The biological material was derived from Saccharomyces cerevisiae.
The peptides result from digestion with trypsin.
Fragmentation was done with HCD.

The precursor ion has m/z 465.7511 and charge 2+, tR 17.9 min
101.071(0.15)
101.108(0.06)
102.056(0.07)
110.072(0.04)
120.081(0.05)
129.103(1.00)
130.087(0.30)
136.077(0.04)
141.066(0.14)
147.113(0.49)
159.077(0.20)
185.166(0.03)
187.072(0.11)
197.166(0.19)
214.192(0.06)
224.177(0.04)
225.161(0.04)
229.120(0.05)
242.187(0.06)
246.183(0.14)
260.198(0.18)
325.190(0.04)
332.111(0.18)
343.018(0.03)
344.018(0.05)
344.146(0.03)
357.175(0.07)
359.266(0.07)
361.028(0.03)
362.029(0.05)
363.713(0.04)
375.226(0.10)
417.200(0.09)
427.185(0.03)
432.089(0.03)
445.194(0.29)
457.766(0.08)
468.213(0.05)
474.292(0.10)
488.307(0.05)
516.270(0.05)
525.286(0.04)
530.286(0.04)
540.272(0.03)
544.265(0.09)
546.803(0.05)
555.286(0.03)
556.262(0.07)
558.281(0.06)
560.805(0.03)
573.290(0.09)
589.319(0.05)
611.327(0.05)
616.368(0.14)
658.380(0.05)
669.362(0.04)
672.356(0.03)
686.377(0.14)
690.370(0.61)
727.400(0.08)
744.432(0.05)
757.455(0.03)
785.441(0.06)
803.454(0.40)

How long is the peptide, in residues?
The peptide is 9 residues long.

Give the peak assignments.
129.103: y1-H2O | 147.113: y1 | 130.087: y1-NH3 | 159.077: a2 | 260.198: y2 | 101.071: imm. Q | 616.368: y6 | 187.072: b2 | 375.226: y3 | 727.400: y7-NH3 | 102.056: imm. E | 101.108: imm. K | 488.307: y4 | 744.432: y7 | 363.713: y7-H2O++

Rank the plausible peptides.
GEQGAIDIK
Estimated confidence: near certain, 99%
Probably mixed in: KITDDLVK (2+, m/z 466.28): 242.187: b2 | 246.183: y2 | 359.266: y3 | 474.292: y4 | 573.290: b5 | 589.319: y5 | 686.377: b6 | 690.370: y6 | 785.441: b7 | 803.454: y7